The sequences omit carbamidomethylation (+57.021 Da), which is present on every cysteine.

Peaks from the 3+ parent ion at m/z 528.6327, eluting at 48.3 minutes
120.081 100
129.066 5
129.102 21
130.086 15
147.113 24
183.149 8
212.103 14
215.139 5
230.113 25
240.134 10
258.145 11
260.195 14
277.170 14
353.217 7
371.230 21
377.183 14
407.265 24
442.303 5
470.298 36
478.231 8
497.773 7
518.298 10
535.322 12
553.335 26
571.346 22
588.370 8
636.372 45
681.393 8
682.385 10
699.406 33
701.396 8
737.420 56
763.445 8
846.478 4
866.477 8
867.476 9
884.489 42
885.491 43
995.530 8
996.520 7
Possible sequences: {"KEIVTQFTTQFLK isolated at M+1": 0.90}
Mods: none; Elemental formula: C74H119N17O21; Monoisotopic mass: 1581.8766 Da; Explained intensity: 91%; Observed mass: 1582.876 Da (M+1 peak); Residues the ladder does not order: K1-E2
Peak labels:
* 147.113 = y1 +K
* 260.195 = y2 +L
* 407.265 = y3 +F
* 535.322 = y4 +Q
* 636.372 = y5 +T
* 737.420 = y6 +T
* 884.489 = y7 +F
* 258.145 = b2 +KE
* 371.230 = b3 +I
* 470.298 = b4 +V
* 571.346 = b5 +T
* 699.406 = b6 +Q
* 846.478 = b7 +F
* 129.102 = y1-18
* 130.086 = y1-17
* 518.298 = y4-17
* 866.477 = y7-18
* 497.773 = y8-18^2+
* 240.134 = b2-18
* 353.217 = b3-18
* 553.335 = b5-18
* 277.170 = b5-18^2+
* 681.393 = b6-18
* 442.303 = a4
* 212.103 = int TQ-18
* 230.113 = int TQ
* 377.183 = int TQF
* 478.231 = int TQFT
* 120.081 = imm F
* 867.476 = y7-18 iso1
* 885.491 = y7 iso1

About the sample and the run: The sample originates from Homo sapiens. For digestion, trypsin was used. MS/MS fragmentation: HCD.